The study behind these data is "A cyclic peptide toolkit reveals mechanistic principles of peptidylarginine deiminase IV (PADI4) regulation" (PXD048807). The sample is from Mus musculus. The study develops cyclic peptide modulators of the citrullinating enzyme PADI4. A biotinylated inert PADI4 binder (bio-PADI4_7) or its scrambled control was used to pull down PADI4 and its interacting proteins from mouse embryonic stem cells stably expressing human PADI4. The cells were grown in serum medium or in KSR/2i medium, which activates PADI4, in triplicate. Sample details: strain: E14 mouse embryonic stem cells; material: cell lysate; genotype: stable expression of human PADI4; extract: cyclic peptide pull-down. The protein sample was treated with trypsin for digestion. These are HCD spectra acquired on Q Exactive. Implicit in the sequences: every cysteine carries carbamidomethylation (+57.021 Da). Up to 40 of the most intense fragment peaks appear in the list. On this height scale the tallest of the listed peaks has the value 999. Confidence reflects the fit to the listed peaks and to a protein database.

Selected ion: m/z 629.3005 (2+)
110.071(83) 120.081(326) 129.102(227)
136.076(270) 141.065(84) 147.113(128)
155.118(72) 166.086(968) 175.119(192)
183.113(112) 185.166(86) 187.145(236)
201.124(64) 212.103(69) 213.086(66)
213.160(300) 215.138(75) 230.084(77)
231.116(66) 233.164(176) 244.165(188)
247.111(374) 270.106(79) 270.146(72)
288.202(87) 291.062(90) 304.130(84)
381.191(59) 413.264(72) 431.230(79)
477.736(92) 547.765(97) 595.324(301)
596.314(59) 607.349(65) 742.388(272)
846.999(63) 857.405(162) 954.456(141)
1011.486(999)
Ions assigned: {"immonium F": 120.081, "immonium Y": 136.076, "y(1)": 175.119, "b(2)-CH4SO": 183.113, "int. VT": 201.124, "int. PN[Deamidated]": 213.086, "b(2)": 247.111, "int. GPN[Deamidated]": 270.106, "b(3)": 304.130, "y(8)++": 477.736, "y(5)": 595.324, "y(6)": 742.388, "y(7)": 857.405, "y(8)": 954.456, "y(9)": 1011.486}
Peptide: VM[Oxidation]GPN[Deamidated]FGYVTR
Assignment confidence: 99%
Modifications: oxidation on M2 and deamidation on N5
Molecular formula: C56H84N14O17S
Backbone bonds with an ion: 6 of 10
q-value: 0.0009
From protein: Protein-arginine deiminase type-4 (Padi4, Q9Z183)
Position in protein: 384-394
Protein's organism: Mus musculus
Precursor neutral mass: 1256.586 Da
Order not fixed by the main ion series: V1-M2, G7-T10